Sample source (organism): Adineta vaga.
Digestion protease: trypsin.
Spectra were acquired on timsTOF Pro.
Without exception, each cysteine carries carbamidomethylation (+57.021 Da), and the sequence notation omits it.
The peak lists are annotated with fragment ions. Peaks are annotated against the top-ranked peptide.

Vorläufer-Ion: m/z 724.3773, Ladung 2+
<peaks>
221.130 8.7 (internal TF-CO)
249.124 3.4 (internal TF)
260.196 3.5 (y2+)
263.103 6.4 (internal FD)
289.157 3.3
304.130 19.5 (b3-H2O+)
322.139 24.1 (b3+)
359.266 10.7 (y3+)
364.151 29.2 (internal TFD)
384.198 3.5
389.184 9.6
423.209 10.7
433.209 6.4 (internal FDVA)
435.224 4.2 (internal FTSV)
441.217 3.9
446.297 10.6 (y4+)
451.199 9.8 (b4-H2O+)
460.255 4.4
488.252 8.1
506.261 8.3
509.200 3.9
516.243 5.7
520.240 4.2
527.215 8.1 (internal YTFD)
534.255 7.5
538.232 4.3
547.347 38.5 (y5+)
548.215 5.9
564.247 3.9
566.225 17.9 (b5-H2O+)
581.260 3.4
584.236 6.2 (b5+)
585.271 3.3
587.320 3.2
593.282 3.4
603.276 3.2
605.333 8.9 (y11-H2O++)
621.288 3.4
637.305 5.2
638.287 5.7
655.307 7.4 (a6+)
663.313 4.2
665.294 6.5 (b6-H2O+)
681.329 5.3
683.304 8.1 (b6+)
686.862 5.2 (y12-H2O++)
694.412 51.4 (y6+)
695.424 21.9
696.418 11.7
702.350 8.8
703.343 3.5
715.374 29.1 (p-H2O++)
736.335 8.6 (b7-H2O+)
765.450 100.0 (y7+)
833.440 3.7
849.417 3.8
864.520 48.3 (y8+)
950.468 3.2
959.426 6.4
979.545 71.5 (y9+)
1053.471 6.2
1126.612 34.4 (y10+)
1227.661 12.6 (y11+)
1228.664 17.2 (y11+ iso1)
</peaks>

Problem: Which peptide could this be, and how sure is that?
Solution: GYTFDVAFTSVLK (99%)

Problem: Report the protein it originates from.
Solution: Phosphoglycerate mutase (EDS130_LOCUS19686, A0A814DII9, Adineta ricciae), residues 49 to 61 (not unique: other genes encoding it, 4).

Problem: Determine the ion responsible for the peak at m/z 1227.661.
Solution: m/z 1227.661, ion y11+, the last 11 residues (TFDVAFTSVLK), charge 1+.

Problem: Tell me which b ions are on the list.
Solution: b3, b5 and b6.

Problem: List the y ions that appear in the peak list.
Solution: y2, y3, y4, y5, y6, y7, y8, y9, y10 and y11.